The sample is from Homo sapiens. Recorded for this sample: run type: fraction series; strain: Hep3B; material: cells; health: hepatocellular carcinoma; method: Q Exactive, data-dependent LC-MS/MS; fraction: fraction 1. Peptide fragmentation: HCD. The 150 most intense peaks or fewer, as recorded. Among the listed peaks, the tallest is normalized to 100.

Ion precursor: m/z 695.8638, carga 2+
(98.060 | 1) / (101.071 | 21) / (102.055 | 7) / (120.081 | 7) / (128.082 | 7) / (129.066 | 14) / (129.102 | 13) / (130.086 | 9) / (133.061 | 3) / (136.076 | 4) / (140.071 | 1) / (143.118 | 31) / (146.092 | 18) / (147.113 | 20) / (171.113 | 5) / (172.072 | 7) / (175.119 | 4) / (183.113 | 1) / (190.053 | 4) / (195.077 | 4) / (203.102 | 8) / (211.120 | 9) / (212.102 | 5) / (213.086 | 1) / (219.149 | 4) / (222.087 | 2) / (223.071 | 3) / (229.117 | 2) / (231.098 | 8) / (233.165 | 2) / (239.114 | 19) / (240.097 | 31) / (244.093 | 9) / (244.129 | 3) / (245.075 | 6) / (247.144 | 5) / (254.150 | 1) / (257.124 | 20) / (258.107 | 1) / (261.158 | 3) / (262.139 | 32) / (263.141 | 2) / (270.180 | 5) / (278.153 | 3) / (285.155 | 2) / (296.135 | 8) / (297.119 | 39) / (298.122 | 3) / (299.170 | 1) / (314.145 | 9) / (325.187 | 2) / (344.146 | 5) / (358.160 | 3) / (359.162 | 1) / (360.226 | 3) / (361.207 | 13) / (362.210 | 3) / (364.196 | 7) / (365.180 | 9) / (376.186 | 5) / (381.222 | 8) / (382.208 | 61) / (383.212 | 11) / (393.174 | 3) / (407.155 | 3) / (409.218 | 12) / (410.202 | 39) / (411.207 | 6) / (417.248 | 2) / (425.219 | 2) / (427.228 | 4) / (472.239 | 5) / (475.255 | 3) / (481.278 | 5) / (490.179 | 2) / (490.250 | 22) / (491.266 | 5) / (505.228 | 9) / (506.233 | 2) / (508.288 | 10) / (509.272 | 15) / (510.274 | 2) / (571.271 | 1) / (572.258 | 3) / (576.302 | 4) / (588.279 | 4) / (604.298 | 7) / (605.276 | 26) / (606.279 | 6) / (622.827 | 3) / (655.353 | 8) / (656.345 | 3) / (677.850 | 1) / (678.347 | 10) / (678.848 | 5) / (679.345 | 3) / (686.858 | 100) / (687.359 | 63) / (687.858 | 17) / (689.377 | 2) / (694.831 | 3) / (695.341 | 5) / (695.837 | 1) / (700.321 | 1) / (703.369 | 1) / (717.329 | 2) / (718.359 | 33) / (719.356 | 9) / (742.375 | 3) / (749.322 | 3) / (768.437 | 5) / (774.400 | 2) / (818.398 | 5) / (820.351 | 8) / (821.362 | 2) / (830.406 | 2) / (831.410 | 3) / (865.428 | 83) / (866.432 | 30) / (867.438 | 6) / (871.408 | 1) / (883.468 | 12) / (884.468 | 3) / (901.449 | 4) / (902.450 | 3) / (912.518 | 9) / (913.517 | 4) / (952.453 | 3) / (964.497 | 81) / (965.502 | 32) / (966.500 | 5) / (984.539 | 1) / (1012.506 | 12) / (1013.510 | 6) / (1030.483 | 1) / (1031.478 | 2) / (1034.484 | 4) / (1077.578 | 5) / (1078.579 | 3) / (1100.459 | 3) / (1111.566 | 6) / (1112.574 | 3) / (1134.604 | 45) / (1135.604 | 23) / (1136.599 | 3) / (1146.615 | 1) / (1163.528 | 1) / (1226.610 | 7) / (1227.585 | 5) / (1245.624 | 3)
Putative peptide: QQGIVFLDEVDK
Match confidence: confident
Close rivals: none
PTMs: none; Formula: C62H99N15O21; Calculated mass: 1389.7140 Da; Error: -0.7 ppm; Taxon: Homo sapiens; Measured neutral mass: 1389.713 Da; Order taken from the database: none
Ion assignments: 686.86 p-H2O++; 865.43 y7; 964.50 y8; 687.36 p-H2O++ isotope; 1134.60 y10; 410.20 b4-NH3; 297.12 b3-NH3; 718.36 y6; 965.50 y8 isotope; 262.14 y2; 240.10 b2-NH3; 143.12 internal GI-CO; 866.43 y7 isotope; 605.28 y5; 1135.60 y10 isotope; 490.25 y4; 101.07 a1; 147.11 y1; 257.12 b2; 239.11 b2-H2O; 687.86 p-H2O++ 2nd isotope; 509.27 b5-NH3; 361.21 y3; 129.10 y1-H2O; 1012.51 b9-H2O; 883.47 b8-H2O; 409.22 b4-H2O; 508.29 b5-H2O; 130.09 y1-NH3; 314.15 b3; 505.23 internal FLDE; 296.14 b3-H2O; 655.35 b6-H2O; 1226.61 b11-H2O; 102.06 imm. E; 120.08 imm. F; 245.08 internal DE; 1111.57 b10-H2O; 411.21 b4-NH3 isotope; 867.44 y7 2nd isotope; 606.28 y5 isotope; 1013.51 b9-H2O isotope; 270.18 internal GIV; 247.14 internal VF; 966.50 y8 2nd isotope; 344.15 internal DEV; 768.44 b7-H2O; 376.19 internal FLD; 1227.59 b11-NH3; 472.24 y4-H2O; 171.11 internal GI; 1077.58 y9; 427.23 b4; 219.15 internal VF-CO; 358.16 internal LDE; 656.35 b6-NH3; 622.83 y11-H2O++; 1136.60 y10 2nd isotope; 475.26 internal VFLD; 1245.62 y11-NH3; 261.16 internal FL; 244.13 y2-H2O; 298.12 b3-NH3 isotope; 884.47 b8-H2O isotope; 1078.58 y9 isotope; 362.21 y3 isotope; 1112.57 b10-H2O isotope; 360.23 internal IVF; 229.12 internal LD; 417.25 internal GIVF; 510.27 b5-NH3 isotope; 506.23 internal FLDE isotope; 233.17 internal FL-CO; 263.14 y2 isotope; 299.17 internal QGI; 359.16 internal LDE isotope